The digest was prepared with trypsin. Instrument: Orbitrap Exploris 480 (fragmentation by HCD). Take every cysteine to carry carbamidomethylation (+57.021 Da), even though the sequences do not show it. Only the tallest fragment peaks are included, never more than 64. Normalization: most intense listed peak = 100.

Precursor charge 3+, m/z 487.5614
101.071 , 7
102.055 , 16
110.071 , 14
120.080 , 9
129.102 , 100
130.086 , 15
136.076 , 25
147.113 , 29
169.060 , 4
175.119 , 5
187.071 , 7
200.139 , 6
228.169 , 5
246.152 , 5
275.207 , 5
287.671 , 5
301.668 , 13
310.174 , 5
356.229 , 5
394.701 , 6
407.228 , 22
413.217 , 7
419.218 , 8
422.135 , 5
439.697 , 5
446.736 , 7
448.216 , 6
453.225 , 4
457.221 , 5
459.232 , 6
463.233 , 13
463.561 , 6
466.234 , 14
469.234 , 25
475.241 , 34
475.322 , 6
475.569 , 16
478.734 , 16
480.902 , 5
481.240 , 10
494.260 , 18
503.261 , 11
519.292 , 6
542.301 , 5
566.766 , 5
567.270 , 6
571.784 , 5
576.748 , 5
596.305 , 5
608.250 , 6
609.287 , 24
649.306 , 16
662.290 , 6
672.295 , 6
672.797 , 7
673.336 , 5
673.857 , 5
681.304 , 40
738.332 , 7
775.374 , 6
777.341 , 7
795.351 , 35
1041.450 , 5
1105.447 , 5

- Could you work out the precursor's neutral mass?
  Applying (m/z − 1.00728) × 3 yields 1459.662 Da.

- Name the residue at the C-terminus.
  Lysine (K).

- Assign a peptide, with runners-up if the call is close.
  VKQYM(ox)GEDSPYK
Match confidence: high, 99%
Could also be: none in contention

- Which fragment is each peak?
  147.113 y1; 310.174 y2; 407.228 y3; 494.260 y4; 609.287 y5; 738.332 y6; 795.351 y7; 1105.447 y9; 681.304 y11^2; 228.169 b2; 356.229 b3; 519.292 b4; 129.102 y1-H2O; 130.086 y1-NH3; 777.341 y7-H2O; 1041.450 y9-CH4SO; 608.250 y10-H2O^2; 672.295 y11-H2O^2; 672.797 y11-NH3^2; 649.306 b5-NH3; 101.071 imm(Q); 102.055 imm(E); 136.076 imm(Y)